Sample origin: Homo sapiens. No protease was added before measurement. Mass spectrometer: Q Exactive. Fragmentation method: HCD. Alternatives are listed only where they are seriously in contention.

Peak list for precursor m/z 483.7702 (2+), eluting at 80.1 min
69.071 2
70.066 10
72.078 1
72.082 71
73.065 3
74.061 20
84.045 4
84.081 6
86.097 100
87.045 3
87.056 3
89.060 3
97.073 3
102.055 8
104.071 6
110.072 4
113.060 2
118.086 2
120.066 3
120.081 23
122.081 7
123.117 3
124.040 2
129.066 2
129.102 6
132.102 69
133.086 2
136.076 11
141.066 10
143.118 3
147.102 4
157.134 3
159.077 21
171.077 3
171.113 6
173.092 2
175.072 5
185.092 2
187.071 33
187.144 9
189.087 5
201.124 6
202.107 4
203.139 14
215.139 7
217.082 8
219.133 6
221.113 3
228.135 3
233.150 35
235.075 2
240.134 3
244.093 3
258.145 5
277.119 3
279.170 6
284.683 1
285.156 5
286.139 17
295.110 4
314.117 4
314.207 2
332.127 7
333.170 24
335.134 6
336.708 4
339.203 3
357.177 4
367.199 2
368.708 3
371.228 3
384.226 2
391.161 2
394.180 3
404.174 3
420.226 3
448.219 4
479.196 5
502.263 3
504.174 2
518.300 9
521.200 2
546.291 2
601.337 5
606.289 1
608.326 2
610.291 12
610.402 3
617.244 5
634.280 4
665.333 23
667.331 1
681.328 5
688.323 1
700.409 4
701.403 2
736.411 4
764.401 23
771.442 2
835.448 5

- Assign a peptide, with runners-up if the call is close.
  KEIFM(ox)VAL 0.99

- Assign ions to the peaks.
  72.082,imm. V
84.045,imm. E-H2O
84.081,imm. K-NH3
86.097,imm. L/I
102.055,imm. E
120.081,imm. F
132.102,y1
143.118,int. VA-CO
171.113,int. VA
203.139,y2
240.134,b2-H2O
258.145,b2
295.110,int. FM(ox)
333.170,b5²⁺
371.228,b3
394.180,int. FM(ox)V
518.300,b4
601.337,b5-CH4SO
665.333,b5
736.411,a6
764.401,b6
771.442,b7-CH4SO

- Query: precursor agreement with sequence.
  Error +0.3 ppm vs. calculated m/z 483.7701.